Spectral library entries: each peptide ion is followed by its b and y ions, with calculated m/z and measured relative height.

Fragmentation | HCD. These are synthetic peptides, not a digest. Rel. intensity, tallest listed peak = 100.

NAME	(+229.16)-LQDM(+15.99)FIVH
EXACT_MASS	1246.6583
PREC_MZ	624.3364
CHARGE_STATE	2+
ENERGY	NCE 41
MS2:
156.077 [100] [y1]
255.145 [16] [y2]
343.254 [16] [b1]
471.313 [15] [b2]
586.340 [87] [b3]
733.375 [31] [b4]
880.444 [15] [b5]
993.528 [2] [b6]

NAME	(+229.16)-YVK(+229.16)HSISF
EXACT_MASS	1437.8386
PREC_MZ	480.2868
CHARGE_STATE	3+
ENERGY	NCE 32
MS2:
166.086 [23] [y1]
253.118 [26] [y2]
366.202 [9] [y3]
393.234 [4] [b1]
425.284 [91] [b3²⁺]
474.279 [5] [y6²⁺]
492.302 [4] [b2]
493.813 [82] [b4²⁺]
537.329 [100] [b5²⁺]
593.871 [19] [b6²⁺]
637.387 [11] [b7²⁺]
849.560 [1] [b3]

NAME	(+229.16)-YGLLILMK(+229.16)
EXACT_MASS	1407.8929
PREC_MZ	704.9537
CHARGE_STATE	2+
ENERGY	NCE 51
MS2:
376.276 [25] [y1]
393.234 [40] [b1]
450.255 [100] [b2]
507.316 [15] [y2]
563.339 [85] [b3]
620.400 [9] [y3]
676.423 [45] [b4]
733.484 [3] [y4]
789.507 [5] [b5]

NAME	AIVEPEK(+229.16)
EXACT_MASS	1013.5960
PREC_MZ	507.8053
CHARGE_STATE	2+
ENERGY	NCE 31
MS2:
185.128 [35] [b2]
284.197 [16] [b3]
376.276 [20] [y1]
413.239 [3] [b4]
505.318 [12] [y2]
602.371 [100] [y3]
731.414 [18] [y4]
830.482 [9] [y5]

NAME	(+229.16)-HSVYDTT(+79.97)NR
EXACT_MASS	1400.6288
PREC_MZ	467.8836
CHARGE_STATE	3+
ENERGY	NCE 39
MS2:
175.119 [35] [y1]
184.118 [21] [b1²⁺]
227.634 [26] [b2²⁺]
277.168 [4] [b3²⁺]
289.162 [20] [y2]
367.229 [75] [b1]
416.214 [4] [b5²⁺]
454.261 [100] [b2]
553.330 [35] [b3]

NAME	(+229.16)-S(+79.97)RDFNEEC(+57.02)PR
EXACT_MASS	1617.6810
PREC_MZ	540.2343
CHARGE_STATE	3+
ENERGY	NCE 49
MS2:
136.589 [3] [y2²⁺]
175.119 [100] [y1]
272.172 [53] [y2]
432.202 [48] [y3]
561.245 [34] [y4]
690.288 [21] [y5]
804.331 [17] [y6]
951.399 [14] [y7]
1066.426 [9] [y8]

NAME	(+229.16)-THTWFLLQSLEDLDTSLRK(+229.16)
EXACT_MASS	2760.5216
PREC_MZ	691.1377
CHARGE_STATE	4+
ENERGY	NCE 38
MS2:
234.642 [6] [b2²⁺]
285.166 [14] [b3²⁺]
331.218 [9] [b1]
376.276 [23] [y1]
378.206 [73] [b4²⁺]
417.274 [48] [y5²⁺]
451.740 [81] [b5²⁺]
468.277 [20] [b2]
474.787 [8] [y6²⁺]
508.282 [45] [b6²⁺]
531.329 [39] [y7²⁺]
564.824 [11] [b7²⁺]
569.324 [41] [b3]
588.843 [25] [y8²⁺]
653.364 [52] [y9²⁺]
709.906 [40] [y10²⁺]
753.422 [100] [y11²⁺]
755.404 [27] [b4]
817.452 [55] [y12²⁺]
833.541 [7] [y5]
873.994 [46] [y13²⁺]
902.472 [31] [b5]
930.536 [12] [y14²⁺]
948.568 [6] [y6]
1004.070 [6] [y15²⁺]
1015.556 [16] [b6]
1128.640 [5] [b7]

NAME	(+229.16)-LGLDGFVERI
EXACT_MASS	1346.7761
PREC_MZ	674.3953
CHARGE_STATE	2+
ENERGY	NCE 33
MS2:
132.102 [2] [y1]
288.203 [24] [y2]
343.254 [37] [b1]
400.276 [9] [b2]
417.246 [4] [y3]
513.360 [11] [b3]
608.848 [37] [b9²⁺]
628.387 [100] [b4]
685.408 [15] [b5]
720.404 [98] [y6]
832.477 [35] [b6]
835.431 [7] [y7]
931.545 [20] [b7]
948.515 [4] [y8]
1005.536 [30] [y9]
1060.588 [22] [b8]